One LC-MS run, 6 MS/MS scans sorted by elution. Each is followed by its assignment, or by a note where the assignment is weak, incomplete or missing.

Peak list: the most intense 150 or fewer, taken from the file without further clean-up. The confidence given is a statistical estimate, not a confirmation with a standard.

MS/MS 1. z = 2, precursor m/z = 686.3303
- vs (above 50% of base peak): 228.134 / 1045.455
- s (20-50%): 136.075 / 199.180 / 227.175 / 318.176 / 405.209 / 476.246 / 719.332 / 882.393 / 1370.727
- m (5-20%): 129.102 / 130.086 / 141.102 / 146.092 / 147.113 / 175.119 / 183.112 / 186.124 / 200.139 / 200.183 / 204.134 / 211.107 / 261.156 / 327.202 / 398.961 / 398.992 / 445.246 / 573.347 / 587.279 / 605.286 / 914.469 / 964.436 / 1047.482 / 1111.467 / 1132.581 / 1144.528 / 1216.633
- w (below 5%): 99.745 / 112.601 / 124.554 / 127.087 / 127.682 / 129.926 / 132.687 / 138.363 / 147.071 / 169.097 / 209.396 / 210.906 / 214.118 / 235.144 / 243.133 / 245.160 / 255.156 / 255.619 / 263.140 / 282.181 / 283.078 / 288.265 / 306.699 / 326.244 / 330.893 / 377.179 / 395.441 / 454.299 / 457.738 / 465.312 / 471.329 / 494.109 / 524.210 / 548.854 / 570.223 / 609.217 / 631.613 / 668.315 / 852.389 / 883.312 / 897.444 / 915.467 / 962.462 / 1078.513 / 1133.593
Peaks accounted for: -
Peptide matches: none found
Observed mass: 1370.646 Da

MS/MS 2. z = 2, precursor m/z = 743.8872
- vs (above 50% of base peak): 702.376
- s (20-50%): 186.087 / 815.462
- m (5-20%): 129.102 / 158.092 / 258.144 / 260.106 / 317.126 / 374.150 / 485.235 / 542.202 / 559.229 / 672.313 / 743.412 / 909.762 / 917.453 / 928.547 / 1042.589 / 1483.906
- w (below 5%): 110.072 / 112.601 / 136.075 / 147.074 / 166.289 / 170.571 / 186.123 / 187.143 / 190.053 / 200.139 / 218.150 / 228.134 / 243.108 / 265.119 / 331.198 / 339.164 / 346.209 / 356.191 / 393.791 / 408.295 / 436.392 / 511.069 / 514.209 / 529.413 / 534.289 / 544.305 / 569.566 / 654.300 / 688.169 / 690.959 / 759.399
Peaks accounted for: 218.150 -> y2 +AK, 346.209 -> y4 +GA, 534.289 -> y6 +ST, 702.376 -> y8 +PA, 815.462 -> y9 +I, 928.547 -> y10 +I, 1042.589 -> y11 +N, 186.087 -> b2 +(+57.02)-GA, 317.126 -> b3 +M, 559.229 -> b5 +QN, 672.313 -> b6 +I, 129.102 -> y1-H2O, 200.139 -> y2-H2O, 542.202 -> b5-NH3, 654.300 -> b6-H2O, 158.092 -> a2, 228.134 -> int NI, 243.108 -> int QN, 260.106 -> int MQ, 356.191 -> int QNI, 374.150 -> int MQN, 485.235 -> int PASTGA
Peptide matches:
1. (+57.02)-GAMQNIIPASTGAAK [0.70]
2. other [0.30]
Observed mass: 1485.760 Da

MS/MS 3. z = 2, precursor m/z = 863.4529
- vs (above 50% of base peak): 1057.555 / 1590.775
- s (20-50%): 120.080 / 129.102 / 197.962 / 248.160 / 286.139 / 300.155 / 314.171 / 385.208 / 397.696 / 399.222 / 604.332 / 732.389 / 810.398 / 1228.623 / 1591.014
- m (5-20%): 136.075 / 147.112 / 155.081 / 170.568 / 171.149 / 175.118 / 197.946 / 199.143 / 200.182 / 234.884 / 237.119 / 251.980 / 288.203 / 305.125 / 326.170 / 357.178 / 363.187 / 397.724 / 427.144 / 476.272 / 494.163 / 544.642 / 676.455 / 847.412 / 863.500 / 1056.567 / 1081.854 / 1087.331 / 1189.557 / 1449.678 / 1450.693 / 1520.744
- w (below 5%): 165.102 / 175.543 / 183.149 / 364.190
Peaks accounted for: 147.112 -> y1 +K, 248.160 -> y2 +T, 363.187 -> y3 +N(+0.98), 476.272 -> y4 +I, 604.332 -> y6 +GA, 732.389 -> y8 +GA, 847.412 -> y9 +D, 1057.555 -> y11 +PI, 1228.623 -> y13 +GN, 199.143 -> b2 +VV, 314.171 -> b3 +D, 385.208 -> b4 +A, 129.102 -> y1-H2O, 171.149 -> a2, 286.139 -> int VDA, 300.155 -> int DAL, 326.170 -> int PID, 357.178 -> int DALG, 399.222 -> int VDAL, 364.190 -> y3 isotope
Peptide matches:
1. VVDALGNPIDGAGAIN(+0.98)TK [0.99]
Chemical formula: C74H124N20O27 | Intensity explained: 51% | Protein: ATP synthase subunit alpha (G4VLJ0) | Residues: 142-159 | Observed mass: 1724.891 Da

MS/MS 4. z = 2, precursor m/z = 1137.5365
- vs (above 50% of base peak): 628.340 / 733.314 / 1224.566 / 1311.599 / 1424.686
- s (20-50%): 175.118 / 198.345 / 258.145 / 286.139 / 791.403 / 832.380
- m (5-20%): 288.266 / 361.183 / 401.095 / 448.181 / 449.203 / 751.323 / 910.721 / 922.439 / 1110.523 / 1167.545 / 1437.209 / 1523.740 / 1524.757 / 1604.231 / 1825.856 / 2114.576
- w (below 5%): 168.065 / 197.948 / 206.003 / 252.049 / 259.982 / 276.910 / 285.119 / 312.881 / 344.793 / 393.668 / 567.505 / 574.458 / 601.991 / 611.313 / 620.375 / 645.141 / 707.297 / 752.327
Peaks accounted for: 175.118 -> y1 +R, 361.183 -> y3 +AD, 628.340 -> y6 +PGI, 791.403 -> y7 +Y, 922.439 -> y8 +M, 1110.523 -> y10 +ST, 1167.545 -> y11 +G, 1224.566 -> y12 +G, 1311.599 -> y13 +S, 1424.686 -> y14 +L, 1523.740 -> y15 +V, 1825.856 -> y18 +SNT, 286.139 -> b2 +(+57.02)-DL, 449.203 -> b3 +Y, 751.323 -> b6 +SNT, 611.313 -> y6-NH3, 733.314 -> b6-H2O, 832.380 -> b7-H2O, 258.145 -> a2, 752.327 -> b6 isotope
Peptide matches:
1. (+57.02)-DLYSNTVLSGGSTMYPGIADR [0.70]
2. other [0.30]
Observed mass: 2273.058 Da

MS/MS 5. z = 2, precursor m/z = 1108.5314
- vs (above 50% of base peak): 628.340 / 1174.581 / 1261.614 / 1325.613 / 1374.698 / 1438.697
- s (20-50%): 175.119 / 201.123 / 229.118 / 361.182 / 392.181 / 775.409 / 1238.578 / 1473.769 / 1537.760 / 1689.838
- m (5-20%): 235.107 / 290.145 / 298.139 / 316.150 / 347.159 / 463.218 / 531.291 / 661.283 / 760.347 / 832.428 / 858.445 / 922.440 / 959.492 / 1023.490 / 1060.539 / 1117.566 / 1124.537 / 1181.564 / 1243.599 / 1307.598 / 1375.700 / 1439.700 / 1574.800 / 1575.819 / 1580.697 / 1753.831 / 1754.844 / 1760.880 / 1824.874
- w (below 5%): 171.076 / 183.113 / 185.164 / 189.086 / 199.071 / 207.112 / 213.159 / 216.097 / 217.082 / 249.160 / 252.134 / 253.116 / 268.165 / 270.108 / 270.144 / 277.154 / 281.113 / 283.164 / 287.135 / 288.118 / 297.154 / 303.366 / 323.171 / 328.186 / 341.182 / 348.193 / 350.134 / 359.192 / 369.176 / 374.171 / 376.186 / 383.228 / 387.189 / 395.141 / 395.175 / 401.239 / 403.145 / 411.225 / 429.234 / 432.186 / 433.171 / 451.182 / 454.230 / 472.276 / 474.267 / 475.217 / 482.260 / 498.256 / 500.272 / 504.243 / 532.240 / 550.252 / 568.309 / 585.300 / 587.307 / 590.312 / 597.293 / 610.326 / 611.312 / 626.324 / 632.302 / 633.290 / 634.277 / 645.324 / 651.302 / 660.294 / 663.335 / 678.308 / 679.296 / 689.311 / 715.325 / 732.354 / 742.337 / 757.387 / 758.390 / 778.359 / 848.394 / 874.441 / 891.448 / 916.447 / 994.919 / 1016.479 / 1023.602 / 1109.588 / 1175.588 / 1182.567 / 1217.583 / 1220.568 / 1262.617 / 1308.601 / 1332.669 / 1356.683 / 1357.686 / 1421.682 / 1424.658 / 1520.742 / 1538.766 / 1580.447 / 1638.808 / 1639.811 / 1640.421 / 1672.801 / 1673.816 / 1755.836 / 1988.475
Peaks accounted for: 175.119 -> y1 +R, 290.145 -> y2 +D, 361.182 -> y3 +A, 474.267 -> y4 +I, 531.291 -> y5 +G, 628.340 -> y6 +P, 775.409 -> y7 +F, 922.440 -> y8 +M(+15.99), 1023.490 -> y9 +T, 1124.537 -> y10 +T, 1181.564 -> y11 +G, 1238.578 -> y12 +G, 1325.613 -> y13 +S, 1438.697 -> y14 +L, 1537.760 -> y15 +V, 1638.808 -> y16 +T, 1753.831 -> y17 +N(+0.98), 1824.874 -> y18 +A, 229.118 -> b2 +DL, 392.181 -> b3 +Y, 463.218 -> b4 +A, 679.296 -> b6 +N(+0.98)T, 778.359 -> b7 +V, 891.448 -> b8 +L, 610.326 -> y6-H2O, 611.312 -> y6-NH3, 858.445 -> y8-CH4SO, 959.492 -> y9-CH4SO, 1060.539 -> y10-CH4SO, 1117.566 -> y11-CH4SO, 1174.581 -> y12-CH4SO, 1220.568 -> y12-H2O, 1261.614 -> y13-CH4SO, 1307.598 -> y13-H2O, 1374.698 -> y14-CH4SO, 1421.682 -> y14-NH3, 1473.769 -> y15-CH4SO, 1520.742 -> y15-NH3, 1689.838 -> y17-CH4SO, 1760.880 -> y18-CH4SO, 374.171 -> b3-H2O, 661.283 -> b6-H2O, 760.347 -> b7-H2O, 201.123 -> a2, 185.164 -> int VL-CO, 189.086 -> int N(+0.98)T-CO, 199.071 -> int N(+0.98)T-H2O, 207.112 -> int YA-CO, 213.159 -> int VL, 216.097 -> int GGT, 217.082 -> int N(+0.98)T, 235.107 -> int YA, 249.160 -> int LY-CO, 268.165 -> int PGI, 270.108 -> int AN(+0.98)T-H2O, 277.154 -> int LY, 288.118 -> int AN(+0.98)T, 298.139 -> int N(+0.98)TV-H2O, 316.150 -> int N(+0.98)TV, 348.193 -> int LYA, 350.134 -> int YAN(+0.98), 387.189 -> int AN(+0.98)TV, 401.239 -> int TVLS, 429.234 -> int N(+0.98)TVL, 451.182 -> int YAN(+0.98)T, 454.230 -> int PGIAD, 1175.588 -> y12-CH4SO isotope, 1182.567 -> y11 isotope, 1262.617 -> y13-CH4SO isotope, 1308.601 -> y13-H2O isotope, 1375.700 -> y14-CH4SO isotope, 1439.700 -> y14 isotope, 1538.766 -> y15 isotope, 1639.811 -> y16 isotope, 1754.844 -> y17 isotope, 1755.836 -> y17 2nd isotope
Peptide matches:
1. DLYAN(+0.98)TVLSGGTTM(+15.99)FPGIADR [0.99]
Chemical formula: C96H150N24O34S | Intensity explained: 86% | Protein: Actin-2 (P53471) | Residues: 293-313 | Observed mass: 2215.048 Da

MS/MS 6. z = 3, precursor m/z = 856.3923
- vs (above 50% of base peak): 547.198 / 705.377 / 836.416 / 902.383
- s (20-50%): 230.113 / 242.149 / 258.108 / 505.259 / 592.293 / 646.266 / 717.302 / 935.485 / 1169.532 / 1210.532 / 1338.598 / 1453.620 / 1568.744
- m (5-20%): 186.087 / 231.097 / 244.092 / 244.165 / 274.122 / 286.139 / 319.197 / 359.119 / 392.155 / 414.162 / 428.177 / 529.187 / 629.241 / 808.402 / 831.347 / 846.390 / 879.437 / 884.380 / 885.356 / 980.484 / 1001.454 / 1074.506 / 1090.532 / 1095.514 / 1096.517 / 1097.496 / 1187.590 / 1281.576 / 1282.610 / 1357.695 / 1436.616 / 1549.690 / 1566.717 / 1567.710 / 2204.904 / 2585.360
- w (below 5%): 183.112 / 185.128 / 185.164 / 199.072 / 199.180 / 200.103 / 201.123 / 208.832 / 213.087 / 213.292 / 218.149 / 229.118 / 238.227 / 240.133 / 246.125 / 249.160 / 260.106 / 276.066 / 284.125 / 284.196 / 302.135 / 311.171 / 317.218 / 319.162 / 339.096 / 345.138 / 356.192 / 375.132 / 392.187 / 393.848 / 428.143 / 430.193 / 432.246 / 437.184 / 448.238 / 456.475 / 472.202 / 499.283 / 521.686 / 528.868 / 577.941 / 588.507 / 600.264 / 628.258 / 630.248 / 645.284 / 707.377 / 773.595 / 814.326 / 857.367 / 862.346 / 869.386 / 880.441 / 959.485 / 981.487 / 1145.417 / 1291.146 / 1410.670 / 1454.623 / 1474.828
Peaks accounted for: 218.149 -> y2 +AK, 319.197 -> y3 +T, 448.238 -> y4 +E, 505.259 -> y5 +G, 592.293 -> y6 +S, 705.377 -> y7 +L, 836.416 -> y8 +M, 935.485 -> y9 +V, 1095.514 -> y10 +C(+57.02), 1210.532 -> y11 +D, 1281.576 -> y12 +A, 1338.598 -> y13 +G, 1453.620 -> y14 +D, 1566.717 -> y15 +L, 258.108 -> b2 +(+57.02)-AE, 345.138 -> b3 +S, 547.198 -> b5 +SD, 646.266 -> b6 +V, 717.302 -> b7 +A, 831.347 -> b8 +N, 902.383 -> b9 +A, 1001.454 -> b10 +V, 201.123 -> y2-NH3, 1549.690 -> y15-NH3, 414.162 -> b4-H2O, 529.187 -> b5-H2O, 628.258 -> b6-H2O, 814.326 -> b8-NH3, 884.380 -> b9-H2O, 885.356 -> b9-NH3, 1096.517 -> b11-H2O, 230.113 -> a2, 186.087 -> int AN, 213.087 -> int ET-H2O, 229.118 -> int LD, 231.097 -> int ET, 244.092 -> int DGA, 260.106 -> int C(+57.02)V, 276.066 -> int DC(+57.02), 284.125 -> int SDV-H2O, 284.196 -> int AVL, 286.139 -> int DVA, 302.135 -> int SDV, 356.192 -> int VANA, 359.119 -> int DGAD, 375.132 -> int DC(+57.02)V, 1454.623 -> y14 isotope, 1567.710 -> y15 isotope
Peptide matches:
1. (+57.02)-AESSDVANAVLDGADC(+57.02)VMLSGETAK [0.60]
2. AE(+57.02)SSDVANAVLDGADC(+57.02)VMLSGETAK [0.05]
3. other [0.35]
The doubt is over which residue is modified.
Observed mass: 2566.155 Da

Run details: Taxon: Schistosoma mansoni. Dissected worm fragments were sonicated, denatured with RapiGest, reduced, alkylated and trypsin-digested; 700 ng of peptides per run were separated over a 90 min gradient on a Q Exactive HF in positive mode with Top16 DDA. Sample conditions: material: esophageal fragment of adult worm; time: adult, 45 days after mouse infection. Protease: trypsin. Instrument = Q Exactive HF.